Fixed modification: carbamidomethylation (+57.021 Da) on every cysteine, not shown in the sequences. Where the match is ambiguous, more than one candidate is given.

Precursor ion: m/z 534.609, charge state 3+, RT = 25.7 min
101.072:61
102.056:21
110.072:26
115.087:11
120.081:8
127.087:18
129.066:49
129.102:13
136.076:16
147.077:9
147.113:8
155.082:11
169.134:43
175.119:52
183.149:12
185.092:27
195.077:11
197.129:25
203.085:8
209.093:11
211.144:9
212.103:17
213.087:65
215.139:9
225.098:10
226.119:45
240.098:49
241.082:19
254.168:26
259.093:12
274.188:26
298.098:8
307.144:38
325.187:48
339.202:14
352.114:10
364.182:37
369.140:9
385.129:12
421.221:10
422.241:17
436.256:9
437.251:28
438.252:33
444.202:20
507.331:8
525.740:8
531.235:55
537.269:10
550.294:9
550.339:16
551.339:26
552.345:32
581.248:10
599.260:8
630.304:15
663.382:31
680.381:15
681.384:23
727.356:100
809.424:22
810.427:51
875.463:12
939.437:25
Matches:
#1 LPQPVQPDPVSHCK | 99%
Mods: only the fixed ones; Monoisotopic mass: 1600.8032 Da; Bonds covered: 10 of 13; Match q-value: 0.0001; Protein's organism: Homo sapiens; Order not shown by the fragments: L1-P2, V5-Q6, P7-D8
Ion assignments: [(101.072, "immonium Q"), (110.072, "immonium H"), (129.102, "y1-H2O"), (147.113, "y1"), (183.149, "a2"), (211.144, "b2"), (307.144, "y2"), (325.187, "int. QPV"), (339.202, "b3"), (364.182, "y6 2+"), (385.129, "int. SHC"), (421.221, "int. PVSH"), (422.241, "int. PQPV"), (436.256, "b4"), (444.202, "y3"), (525.740, "y9-NH3 2+"), (531.235, "y4"), (537.269, "int. PVQPD"), (581.248, "int. PVSHC"), (630.304, "y5"), (663.382, "b6"), (727.356, "y6"), (875.463, "b8"), (939.437, "y8")]

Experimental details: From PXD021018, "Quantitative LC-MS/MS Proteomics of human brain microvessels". The sample was prepared from Homo sapiens. Sample conditions: material: brain microvessels; extract: tryptic peptides (FASP). The sample was digested using trypsin. Instrument and fragmentation method: Q Exactive HF, HCD.